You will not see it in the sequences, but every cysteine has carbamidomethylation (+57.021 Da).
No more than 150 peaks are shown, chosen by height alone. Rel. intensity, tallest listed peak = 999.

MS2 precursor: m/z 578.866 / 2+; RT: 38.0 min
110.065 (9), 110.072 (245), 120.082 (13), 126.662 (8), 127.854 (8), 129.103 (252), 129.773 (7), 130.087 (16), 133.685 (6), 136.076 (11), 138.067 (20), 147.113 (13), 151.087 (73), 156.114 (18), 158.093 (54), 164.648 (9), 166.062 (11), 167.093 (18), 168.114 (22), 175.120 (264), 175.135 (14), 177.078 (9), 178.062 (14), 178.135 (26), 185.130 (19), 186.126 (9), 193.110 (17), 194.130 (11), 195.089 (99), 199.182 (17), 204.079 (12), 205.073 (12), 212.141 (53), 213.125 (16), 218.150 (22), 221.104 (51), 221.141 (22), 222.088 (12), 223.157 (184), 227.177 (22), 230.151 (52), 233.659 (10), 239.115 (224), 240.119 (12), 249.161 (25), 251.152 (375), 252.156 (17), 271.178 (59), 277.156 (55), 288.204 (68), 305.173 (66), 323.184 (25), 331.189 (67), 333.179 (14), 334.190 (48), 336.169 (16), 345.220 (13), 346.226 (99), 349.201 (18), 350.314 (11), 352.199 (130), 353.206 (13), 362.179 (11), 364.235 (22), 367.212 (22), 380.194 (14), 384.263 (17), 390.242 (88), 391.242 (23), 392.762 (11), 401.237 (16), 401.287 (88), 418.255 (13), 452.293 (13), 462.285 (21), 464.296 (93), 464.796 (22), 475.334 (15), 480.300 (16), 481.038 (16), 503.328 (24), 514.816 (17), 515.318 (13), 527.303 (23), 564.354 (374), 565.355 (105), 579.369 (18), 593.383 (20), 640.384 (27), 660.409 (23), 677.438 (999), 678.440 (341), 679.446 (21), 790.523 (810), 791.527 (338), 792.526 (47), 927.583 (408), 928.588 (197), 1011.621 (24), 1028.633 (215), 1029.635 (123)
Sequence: KTHLLYILR
Probability: 99%
PTMs: none | Chemical formula: C55H93N15O12 | Monoisotopic mass: 1155.7128 Da | Protein match: Dickkopf-like protein 1 (DKKL1, Q9UK85) | Protein's organism: Homo sapiens | Residues the ladder does not order: none
Annotation: 677.438 y5; 790.523 y6; 927.583 y7; 251.152 int(HL); 564.354 y4; 678.440 y5 isotope; 791.527 y6 isotope; 175.120 y1; 110.072 immonium H; 239.115 int(TH); 1028.633 y8; 928.588 y7 isotope; 223.157 int(HL-CO); 352.199 int(THL); 1029.635 y8 isotope; 565.355 y4 isotope; 464.296 y7++; 390.242 int(LLY); 401.287 y3; 288.204 y2; 271.178 y2-NH3; 277.156 int(LY); 158.093 y1-NH3; 212.141 b2-H2O; 230.151 b2; 221.104 int(TH-H2O); 334.190 int(THL-H2O); 792.526 y6 2nd isotope; 249.161 int(LY-CO); 503.328 int(LLYI); 527.303 int(HLLY); 660.409 y5-NH3; 391.242 int(LLY) isotope; 367.212 b3; 364.235 int(HLL); 227.177 int(LL); 464.796 y7++ isotope; 462.285 b4-H2O; 679.446 y5 2nd isotope; 593.383 b5; 349.201 b3-H2O; 252.156 int(HL) isotope; 384.263 y3-NH3; 199.182 int(LL-CO); 514.816 y8++; 213.125 b2-NH3; 480.300 b4; 353.206 int(THL) isotope; 515.318 y8++ isotope; 240.119 int(TH) isotope; 136.076 immonium Y

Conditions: Sample source (organism): Homo sapiens. Cleaved with trypsin. Fragmentation was done with HCD.